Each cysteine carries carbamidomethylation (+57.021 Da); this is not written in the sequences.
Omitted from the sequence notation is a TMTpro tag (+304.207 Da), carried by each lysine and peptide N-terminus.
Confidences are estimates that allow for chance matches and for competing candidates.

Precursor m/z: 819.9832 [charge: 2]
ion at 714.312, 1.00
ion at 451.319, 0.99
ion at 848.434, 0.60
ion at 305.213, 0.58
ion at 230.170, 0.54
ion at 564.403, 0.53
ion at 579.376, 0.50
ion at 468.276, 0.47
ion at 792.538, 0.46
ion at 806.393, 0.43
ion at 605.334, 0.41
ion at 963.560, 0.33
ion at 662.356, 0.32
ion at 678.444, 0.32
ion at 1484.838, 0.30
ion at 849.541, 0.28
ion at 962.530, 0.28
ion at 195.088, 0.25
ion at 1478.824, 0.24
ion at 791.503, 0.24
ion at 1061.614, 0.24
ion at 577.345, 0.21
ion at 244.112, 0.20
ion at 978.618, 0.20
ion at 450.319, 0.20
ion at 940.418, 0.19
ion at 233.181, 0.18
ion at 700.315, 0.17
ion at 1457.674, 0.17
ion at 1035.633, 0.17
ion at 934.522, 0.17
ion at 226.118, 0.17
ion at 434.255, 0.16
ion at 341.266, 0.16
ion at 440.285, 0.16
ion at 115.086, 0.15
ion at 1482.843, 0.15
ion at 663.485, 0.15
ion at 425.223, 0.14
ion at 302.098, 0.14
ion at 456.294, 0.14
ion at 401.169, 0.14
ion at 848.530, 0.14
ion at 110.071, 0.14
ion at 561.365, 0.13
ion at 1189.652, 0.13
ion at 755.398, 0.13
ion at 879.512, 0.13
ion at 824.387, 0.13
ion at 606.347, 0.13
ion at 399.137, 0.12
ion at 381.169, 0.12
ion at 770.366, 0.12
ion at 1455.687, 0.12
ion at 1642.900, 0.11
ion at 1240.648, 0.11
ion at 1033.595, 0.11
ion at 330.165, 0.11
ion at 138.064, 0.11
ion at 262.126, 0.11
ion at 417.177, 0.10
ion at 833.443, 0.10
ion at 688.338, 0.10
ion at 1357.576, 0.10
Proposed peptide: YHGWIVQK - confident
Modified residues: only the fixed ones | Molecular formula: C66[13C]14H121N15[15N]4O17 | Theoretical neutral mass: 1637.9539 Da | Backbone bonds with an ion: 7 of 7 | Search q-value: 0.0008
Fragment ions:
451.319: y1
848.434: b4
305.213: whole tag
579.376: y2
468.276: b1
605.334: b2
662.356: b3
678.444: y3
577.345: a2
440.285: a1
110.071: immonium H
561.365: y2-H2O

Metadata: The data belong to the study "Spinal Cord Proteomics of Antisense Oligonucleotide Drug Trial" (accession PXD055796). The analysed material came from Homo sapiens. Conditions of this sample: run type: fraction series; material: spinal cord tissue; extract: high-pH reversed-phase peptide fraction; fraction: 28. Digestion was done with trypsin. Fragmentation by HCD; spectra measured on Orbitrap Astral.